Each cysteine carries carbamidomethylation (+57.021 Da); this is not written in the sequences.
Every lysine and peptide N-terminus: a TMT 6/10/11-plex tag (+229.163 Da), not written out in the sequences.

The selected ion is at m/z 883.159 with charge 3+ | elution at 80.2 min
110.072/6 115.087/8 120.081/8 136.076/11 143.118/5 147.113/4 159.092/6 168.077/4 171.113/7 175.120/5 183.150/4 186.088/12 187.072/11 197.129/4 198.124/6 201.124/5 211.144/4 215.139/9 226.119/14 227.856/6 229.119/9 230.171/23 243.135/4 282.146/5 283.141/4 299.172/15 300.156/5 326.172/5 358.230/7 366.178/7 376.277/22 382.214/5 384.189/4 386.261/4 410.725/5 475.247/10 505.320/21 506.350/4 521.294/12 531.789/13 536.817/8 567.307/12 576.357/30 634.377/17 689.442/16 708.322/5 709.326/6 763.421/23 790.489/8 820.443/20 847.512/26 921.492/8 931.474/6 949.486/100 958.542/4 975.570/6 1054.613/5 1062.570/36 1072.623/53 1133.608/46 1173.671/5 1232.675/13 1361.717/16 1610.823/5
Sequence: QYLEGELAVELTPQGTLAEK, probability 0.99
Formula: C113[13C]8H197N25[15N]2O38 | Theoretical neutral mass: 2646.4522 Da | Bonds covered: 19 of 19 | Precursor neutral mass: 2646.455 Da
Annotated peaks:
mz,ion
376.277,y1
505.320,y2
576.357,y3
689.442,y4
790.489,y5
847.512,y6
975.570,y7
1072.623,y8
536.817,y8++
1173.671,y9
358.230,b1
521.294,b2
634.377,b3
763.421,b4
820.443,b5
949.486,b6
1062.570,b7
1133.608,b8
1232.675,b9
1361.717,b10
958.542,y7-NH3
1054.613,y8-H2O
931.474,b6-H2O
921.492,a6
143.118,internal AV-CO
171.113,internal AV
186.088,internal QG
187.072,internal EG
197.129,internal LT-H2O
198.124,internal PQ-CO
201.124,internal VE-CO
215.139,internal LT
226.119,internal PQ
229.119,internal VE
243.135,internal LE
282.146,internal LEG-H2O
283.141,internal PQG
300.156,internal LEG
384.189,internal TPQG
136.076,Imm-Y
230.171,cleaved tag

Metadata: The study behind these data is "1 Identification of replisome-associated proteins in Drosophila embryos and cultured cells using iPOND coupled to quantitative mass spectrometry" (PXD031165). In terms of species, the sample is from Drosophila melanogaster. Sample conditions: extract: iPOND streptavidin pull-down of EdU-labelled nascent chromatin; multiplexed conditions: EdU pulse and thymidine chase replicates. The digesting enzyme was trypsin. Ions fragmented via HCD.